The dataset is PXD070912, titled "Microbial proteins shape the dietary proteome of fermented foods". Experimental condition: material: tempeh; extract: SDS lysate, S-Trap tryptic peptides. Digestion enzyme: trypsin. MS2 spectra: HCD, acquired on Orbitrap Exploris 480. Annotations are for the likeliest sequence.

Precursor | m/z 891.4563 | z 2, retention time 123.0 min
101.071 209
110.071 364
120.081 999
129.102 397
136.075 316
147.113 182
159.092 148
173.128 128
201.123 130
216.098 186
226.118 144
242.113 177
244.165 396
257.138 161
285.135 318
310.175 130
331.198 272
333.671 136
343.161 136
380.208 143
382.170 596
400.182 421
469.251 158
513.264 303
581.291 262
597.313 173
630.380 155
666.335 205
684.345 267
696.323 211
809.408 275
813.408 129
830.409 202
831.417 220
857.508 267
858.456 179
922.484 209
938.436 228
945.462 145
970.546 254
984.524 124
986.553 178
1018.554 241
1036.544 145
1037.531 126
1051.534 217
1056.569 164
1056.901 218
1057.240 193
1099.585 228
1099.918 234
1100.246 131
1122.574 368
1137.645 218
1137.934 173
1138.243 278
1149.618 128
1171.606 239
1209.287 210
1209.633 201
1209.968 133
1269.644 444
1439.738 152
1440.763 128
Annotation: 147.113 -> y1 +K; 310.175 -> y2 +Y; 581.291 -> y5 +GDV; 696.323 -> y6 +D; 809.408 -> y7 +L; 922.484 -> y8 +I; 1051.534 -> y9 +E; 1122.574 -> y10 +A; 1269.644 -> y11 +F; 1439.738 -> y13 +GL; 242.113 -> b3 +[Acetyl]-AAG; 343.161 -> b4 +T; 400.182 -> b5 +G; 513.264 -> b6 +L; 129.102 -> y1-H2O; 382.170 -> b5-H2O; 216.098 -> internal GTG; 120.081 -> F immonium; 136.075 -> Y immonium
Matches: {"[Acetyl]-AAGTGLFAEILDGDVYK": "good"}
Calculated monoisotopic mass: 1780.8883 Da; Error: +5.4 ppm; Share of listed intensity explained: 40%; Bond coverage: 12 of 16; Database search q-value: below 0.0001; Measured neutral mass: 1780.898 Da